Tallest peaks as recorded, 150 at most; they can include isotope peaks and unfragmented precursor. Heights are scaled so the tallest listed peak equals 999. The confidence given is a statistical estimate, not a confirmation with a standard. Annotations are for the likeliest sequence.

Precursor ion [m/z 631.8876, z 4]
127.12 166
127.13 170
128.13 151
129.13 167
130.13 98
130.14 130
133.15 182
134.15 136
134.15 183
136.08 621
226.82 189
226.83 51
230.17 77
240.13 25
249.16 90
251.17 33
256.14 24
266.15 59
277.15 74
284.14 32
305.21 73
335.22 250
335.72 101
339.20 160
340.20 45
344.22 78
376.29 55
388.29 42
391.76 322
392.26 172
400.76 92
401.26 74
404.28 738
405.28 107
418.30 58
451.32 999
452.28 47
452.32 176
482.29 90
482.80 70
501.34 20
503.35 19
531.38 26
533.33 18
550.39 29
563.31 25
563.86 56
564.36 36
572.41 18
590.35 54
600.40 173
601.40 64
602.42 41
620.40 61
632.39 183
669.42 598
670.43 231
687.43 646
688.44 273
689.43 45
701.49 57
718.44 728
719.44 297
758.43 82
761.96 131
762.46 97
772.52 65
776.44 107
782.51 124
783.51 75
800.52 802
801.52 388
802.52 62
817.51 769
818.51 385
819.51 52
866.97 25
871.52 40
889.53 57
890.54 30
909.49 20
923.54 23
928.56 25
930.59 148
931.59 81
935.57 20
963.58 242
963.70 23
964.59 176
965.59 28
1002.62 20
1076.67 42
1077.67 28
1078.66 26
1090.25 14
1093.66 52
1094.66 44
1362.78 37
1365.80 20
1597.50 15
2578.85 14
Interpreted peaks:
tag reporter 127.12
tag reporter 127.13
tag reporter 128.13
tag reporter 129.13
tag reporter 130.13
tag reporter 130.14
tag reporter 133.15
tag reporter 134.15
tag reporter 134.15
cleaved tag 305.21
b1+ 418.30
y1+ 451.32
y1+ isotope 452.32
b2+ 533.33
y4++ 563.86
y4++ isotope 564.36
b3+ 590.35
y5++ 620.40
b5-H2O+ 758.43
y7++ 761.96
y7++ isotope 762.46
b5+ 776.44
b6-H2O+ 871.52
b6+ 889.53
b6+ isotope 890.54
b7+ 1002.62
Proposed peptide: (tmtpro)-LDGVSLLPWLQDK(tmtpro)K(tmtpro) - 98%
Intensity explained: 24%
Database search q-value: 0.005
Neutral mass: 2523.521 Da
Residues whose order the peaks leave open: V4-S5, P8-W9, Q11-K13

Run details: Protease for the digest: trypsin. Tandem mass spectra were obtained on Orbitrap Fusion Lumos.